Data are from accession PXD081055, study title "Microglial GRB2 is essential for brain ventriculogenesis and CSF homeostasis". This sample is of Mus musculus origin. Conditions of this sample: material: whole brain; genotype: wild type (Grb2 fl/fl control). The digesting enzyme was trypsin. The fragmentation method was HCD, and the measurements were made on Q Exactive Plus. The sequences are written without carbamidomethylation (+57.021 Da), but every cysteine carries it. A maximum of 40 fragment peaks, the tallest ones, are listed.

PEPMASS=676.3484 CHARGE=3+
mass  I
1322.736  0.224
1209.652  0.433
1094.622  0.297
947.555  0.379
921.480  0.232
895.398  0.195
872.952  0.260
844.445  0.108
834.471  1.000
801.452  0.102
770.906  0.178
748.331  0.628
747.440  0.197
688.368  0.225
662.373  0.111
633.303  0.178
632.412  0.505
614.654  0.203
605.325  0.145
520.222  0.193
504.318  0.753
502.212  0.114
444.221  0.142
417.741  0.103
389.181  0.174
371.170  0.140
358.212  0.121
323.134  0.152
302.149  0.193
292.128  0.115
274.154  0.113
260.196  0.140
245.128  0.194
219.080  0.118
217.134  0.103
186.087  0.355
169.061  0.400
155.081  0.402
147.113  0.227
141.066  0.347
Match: ANPGFSMLDFLSDKPFIK
Posterior probability: 99%
Not ruled out: n/a
Modified residues: none | Share of listed intensity explained: 79% | Cleavages seen: 14 of 17 | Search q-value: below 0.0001 | Protein match: Adipocyte plasma membrane-associated protein (Apmap, Q9D7N9) | Position in protein: 324-341 | Order taken from the database: A1-N2, S6-M7, P15-F16
Peak assignments:
y1 147.113
y2 260.196
y4 504.318
y5 632.412
y6 747.440
y7 834.471
y7++ 417.741
y8 947.555
y9 1094.622
y10 1209.652
y10++ 605.325
y11 1322.736
y13++ 770.906
y14++ 844.445
y15++ 872.952
y16++ 921.480
y16+++ 614.654
b2 186.087
b2-NH3 169.061
b4-NH3 323.134
int(PG) 155.081
int(PF-CO) 217.134
int(SM) 219.080
int(PF) 245.128
int(GFS) 292.128
int(PGF) 302.149
int(PFI) 358.212
int(PGFS) 389.181
int(PGFSM) 520.222
int(PGFSML) 633.303